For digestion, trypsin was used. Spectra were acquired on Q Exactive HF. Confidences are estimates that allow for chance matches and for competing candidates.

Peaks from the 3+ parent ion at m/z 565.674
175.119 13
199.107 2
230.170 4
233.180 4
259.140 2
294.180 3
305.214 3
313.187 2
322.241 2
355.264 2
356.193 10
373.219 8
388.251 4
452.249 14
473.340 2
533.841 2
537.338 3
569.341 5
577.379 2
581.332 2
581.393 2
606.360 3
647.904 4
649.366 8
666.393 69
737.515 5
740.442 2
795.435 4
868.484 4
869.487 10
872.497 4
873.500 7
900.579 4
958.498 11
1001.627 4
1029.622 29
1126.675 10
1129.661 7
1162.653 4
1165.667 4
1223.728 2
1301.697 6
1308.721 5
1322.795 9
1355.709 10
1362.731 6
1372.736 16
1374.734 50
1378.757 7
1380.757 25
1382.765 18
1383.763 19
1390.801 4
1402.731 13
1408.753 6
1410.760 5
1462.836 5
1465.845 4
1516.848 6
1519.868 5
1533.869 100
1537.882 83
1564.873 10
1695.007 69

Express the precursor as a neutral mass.
Result 1694.000 Da; calc: (m/z − 1.00728) × 3.

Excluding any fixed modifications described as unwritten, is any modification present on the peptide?
Yes. To be listed: a TMTpro tag on the N-terminus and a TMTpro tag on K1.

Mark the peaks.
- 175.119: y1
- 373.219: y3
- 569.341: y5
- 666.393: y6
- 795.435: y7
- 958.498: y8
- 737.515: b1
- 900.579: b2
- 1029.622: b3
- 1126.675: b4
- 1223.728: b5
- 1322.795: b6
- 259.140: y2-NH3
- 356.193: y3-NH3
- 649.366: y6-NH3
- 1001.627: a3
- 1695.007: prec
- 294.180: internal PPV
- 305.214: intact tag

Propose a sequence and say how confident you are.
* (tmtpro)-K(tmtpro)YEPPVPTR	99%